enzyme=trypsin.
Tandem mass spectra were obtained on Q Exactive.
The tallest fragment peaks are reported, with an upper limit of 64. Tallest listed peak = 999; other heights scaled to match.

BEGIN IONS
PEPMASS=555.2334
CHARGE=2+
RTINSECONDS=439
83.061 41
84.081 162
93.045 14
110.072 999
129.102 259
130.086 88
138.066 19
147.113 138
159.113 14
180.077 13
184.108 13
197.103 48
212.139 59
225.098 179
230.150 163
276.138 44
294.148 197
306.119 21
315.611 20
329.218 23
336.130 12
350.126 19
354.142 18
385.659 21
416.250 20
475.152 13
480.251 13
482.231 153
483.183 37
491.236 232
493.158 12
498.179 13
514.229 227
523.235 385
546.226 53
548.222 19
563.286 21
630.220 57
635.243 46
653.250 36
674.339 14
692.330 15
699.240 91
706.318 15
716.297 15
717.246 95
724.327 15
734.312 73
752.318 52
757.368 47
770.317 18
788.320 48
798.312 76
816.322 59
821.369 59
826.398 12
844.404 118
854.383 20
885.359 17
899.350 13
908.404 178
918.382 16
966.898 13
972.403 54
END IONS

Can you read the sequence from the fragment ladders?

Precursor m/z 555.2334 at 2+ works out to 1108.452 Da neutral mass.

The y series is read from the C-terminus and starts from water plus a proton (19.018):
y1 147.113: +128.095 = K
y2 294.148: +147.035 = M(+15.99)
y4 480.251: +186.103 = possibly S + V (order not shown)
y(n) 885.359: +405.108 = a stretch of undetermined residues
y(n) 972.403: +87.044 = S
From the last y ion to the whole peptide (MH+): 137.06 = H

We read the b series from the N-terminus, starting from a proton (1.007):
b2 225.098: +224.091 = possibly H + S (order not shown)
b3 354.142: +129.044 = E
b4 483.183: +129.041 = E
b5 630.220: +147.037 = M(+15.99)
b6 717.246: +87.026 = S
b7 816.322: +99.076 = V
Going from the last b ion to the whole peptide (MH+ minus water): 275.13 = possibly F + Q, or K + M(+15.99) (order not shown)

The peptide matched here is HSEEM[+15.9949]SVM[+15.9949]K; its mass is calculated as 1108.453 Da.

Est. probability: 99%
What each peak is: {"147.11": "y_1 +K", "294.15": "y_2 +M[+15.9949]", "480.25": "y_4 +SV", "885.36": "y_7 +EEM[+15.9949]", "972.40": "y_8 +S", "225.10": "b_2 +HS", "354.14": "b_3 +E", "483.18": "b_4 +E", "630.22": "b_5 +M[+15.9949]", "315.61": "b_5++", "717.25": "b_6 +S", "816.32": "b_7 +V", "129.10": "y_1-H2O", "130.09": "y_1-NH3", "230.15": "y_2-CH4SO", "276.14": "y_2-H2O", "329.22": "y_3-CH4SO", "416.25": "y_4-CH4SO", "563.29": "y_5-CH4SO", "692.33": "y_6-CH4SO", "821.37": "y_7-CH4SO", "908.40": "y_8-CH4SO", "336.13": "b_3-H2O", "653.25": "b_6-CH4SO", "699.24": "b_6-H2O", "350.13": "b_6-H2O++", "752.32": "b_7-CH4SO", "798.31": "b_7-H2O", "197.10": "a_2", "788.32": "a_7", "523.24": "parent-CH4SO++", "546.23": "parent-H2O++", "493.16": "internal SEEM[+15.9949]", "84.08": "K-NH3 immonium", "110.07": "H immonium"}